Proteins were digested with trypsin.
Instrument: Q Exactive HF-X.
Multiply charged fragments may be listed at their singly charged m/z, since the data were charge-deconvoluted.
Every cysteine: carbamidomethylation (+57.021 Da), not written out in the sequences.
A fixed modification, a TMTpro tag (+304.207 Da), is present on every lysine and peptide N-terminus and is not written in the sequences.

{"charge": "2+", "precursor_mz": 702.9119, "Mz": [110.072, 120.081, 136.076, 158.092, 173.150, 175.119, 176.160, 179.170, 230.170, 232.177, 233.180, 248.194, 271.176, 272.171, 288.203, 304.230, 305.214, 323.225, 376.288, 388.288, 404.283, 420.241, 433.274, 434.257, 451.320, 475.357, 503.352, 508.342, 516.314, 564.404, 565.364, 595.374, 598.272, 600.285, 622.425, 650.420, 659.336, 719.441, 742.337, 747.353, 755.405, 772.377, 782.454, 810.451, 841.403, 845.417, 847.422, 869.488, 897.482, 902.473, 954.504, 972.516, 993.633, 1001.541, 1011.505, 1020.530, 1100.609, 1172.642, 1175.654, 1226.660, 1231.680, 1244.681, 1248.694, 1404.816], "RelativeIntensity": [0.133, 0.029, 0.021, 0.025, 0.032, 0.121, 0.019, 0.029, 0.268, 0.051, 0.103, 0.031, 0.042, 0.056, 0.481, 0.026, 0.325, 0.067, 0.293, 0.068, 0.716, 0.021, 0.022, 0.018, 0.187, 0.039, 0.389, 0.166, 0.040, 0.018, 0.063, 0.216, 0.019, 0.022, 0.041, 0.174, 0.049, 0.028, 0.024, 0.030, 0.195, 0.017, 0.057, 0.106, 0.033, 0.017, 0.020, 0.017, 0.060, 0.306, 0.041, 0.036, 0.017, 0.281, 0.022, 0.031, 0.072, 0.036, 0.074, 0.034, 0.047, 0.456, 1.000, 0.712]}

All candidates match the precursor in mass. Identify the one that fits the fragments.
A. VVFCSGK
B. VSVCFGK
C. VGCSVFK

The answer is A.

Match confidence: high, 99%
Fragment annotation: 120.081 imm F | 305.214 cleaved tag | 376.288 a(1)+ | 404.283 b(1)+ | 451.320 y(1)+ | 475.357 a(2)+ | 503.352 b(2)+ | 508.342 y(2)+ | 595.374 y(3)+ | 622.425 a(3)+ | 650.420 b(3)+ | 755.405 y(4)+ | 782.454 a(4)+ | 810.451 b(4)+ | 869.488 a(5)+ | 897.482 b(5)+ | 902.473 y(5)+ | 954.504 b(6)+ | 1001.541 y(6)+ | 1404.816 precursor+